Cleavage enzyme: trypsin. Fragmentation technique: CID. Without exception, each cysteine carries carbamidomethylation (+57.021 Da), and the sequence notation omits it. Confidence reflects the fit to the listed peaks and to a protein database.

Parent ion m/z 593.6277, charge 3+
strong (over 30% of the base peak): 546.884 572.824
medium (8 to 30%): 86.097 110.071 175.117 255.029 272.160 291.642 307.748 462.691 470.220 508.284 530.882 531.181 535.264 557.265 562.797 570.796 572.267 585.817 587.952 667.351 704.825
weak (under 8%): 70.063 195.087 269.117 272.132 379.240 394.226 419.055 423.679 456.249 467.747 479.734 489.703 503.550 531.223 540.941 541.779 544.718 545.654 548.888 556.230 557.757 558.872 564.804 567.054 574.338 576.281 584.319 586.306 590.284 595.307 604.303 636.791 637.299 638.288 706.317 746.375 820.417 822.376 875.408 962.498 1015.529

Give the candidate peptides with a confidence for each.
TGLVHSAPGHGQEDFAR
ID confidence: almost certain
Could also be: nothing close

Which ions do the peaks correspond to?
175.12 (y1), 704.83 (y13(2+)), 587.95 (precursor-NH3(3+)), 86.10 (immonium L/I), 110.07 (immonium H), 557.27 (y10(2+)), 508.28 (b5), 272.16 (b3), 822.38 (y7), 637.30 (y5), 820.42 (b9), 70.06 (immonium P)